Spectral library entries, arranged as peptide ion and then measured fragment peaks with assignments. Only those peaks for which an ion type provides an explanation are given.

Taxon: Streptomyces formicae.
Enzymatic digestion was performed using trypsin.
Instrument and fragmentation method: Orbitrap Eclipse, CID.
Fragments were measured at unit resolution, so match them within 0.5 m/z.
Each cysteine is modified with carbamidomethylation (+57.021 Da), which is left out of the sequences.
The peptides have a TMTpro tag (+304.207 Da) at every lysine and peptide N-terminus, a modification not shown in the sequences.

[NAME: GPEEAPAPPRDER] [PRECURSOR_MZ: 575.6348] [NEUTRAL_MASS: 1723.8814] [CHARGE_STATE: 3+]
175.07 : 3 [y1]
287.12 : 2 [y2-NH3]
304.18 : 40 [y2]
362.24 : 1 [b1]
504.74 : 23 [y9^2]
566.74 : 2 [b9-H2O^2]
588.35 : 4 [b3]
711.41 : 100 [b11^2]
717.40 : 16 [b4]
718.41 : 3 [b4 13C]
775.88 : 7 [b12^2]
788.44 : 3 [b5]
956.52 : 1 [b7]
How sure: 99%